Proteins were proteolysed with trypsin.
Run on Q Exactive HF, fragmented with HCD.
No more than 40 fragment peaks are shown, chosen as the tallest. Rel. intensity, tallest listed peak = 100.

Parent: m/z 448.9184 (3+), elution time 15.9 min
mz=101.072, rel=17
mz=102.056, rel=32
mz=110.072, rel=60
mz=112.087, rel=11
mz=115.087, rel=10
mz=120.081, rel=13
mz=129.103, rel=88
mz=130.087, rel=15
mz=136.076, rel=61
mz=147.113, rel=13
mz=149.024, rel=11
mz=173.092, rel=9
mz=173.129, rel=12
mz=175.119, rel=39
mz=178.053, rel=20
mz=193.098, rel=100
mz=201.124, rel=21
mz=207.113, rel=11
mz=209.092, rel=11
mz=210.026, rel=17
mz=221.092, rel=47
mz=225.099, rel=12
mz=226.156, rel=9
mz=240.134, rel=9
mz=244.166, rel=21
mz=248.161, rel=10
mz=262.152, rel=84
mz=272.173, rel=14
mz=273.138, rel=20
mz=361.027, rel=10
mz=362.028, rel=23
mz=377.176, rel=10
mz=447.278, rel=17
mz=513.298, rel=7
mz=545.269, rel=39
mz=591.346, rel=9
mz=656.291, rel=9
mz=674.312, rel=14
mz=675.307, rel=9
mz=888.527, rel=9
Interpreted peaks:
mz,ion
147.113,y1
888.527,y8
513.298,y9 2+
591.346,y11 2+
221.092,b2
129.103,y1-H2O
130.087,y1-NH3
193.098,a2
102.056,immonium E
110.072,immonium H
112.087,immonium R-NH3
136.076,immonium Y
Proposed sequence: YGVHSEAGKLRK
ID confidence: 90%
Modified residues: none | Chemical formula: C59H97N19O17 | Monoisotopic mass: 1343.7310 Da | Share of listed intensity explained: 47% | Bond coverage: 5 of 11 | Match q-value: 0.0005 | Neutral mass: 1343.733 Da | Stretches of unproven order: S5-R11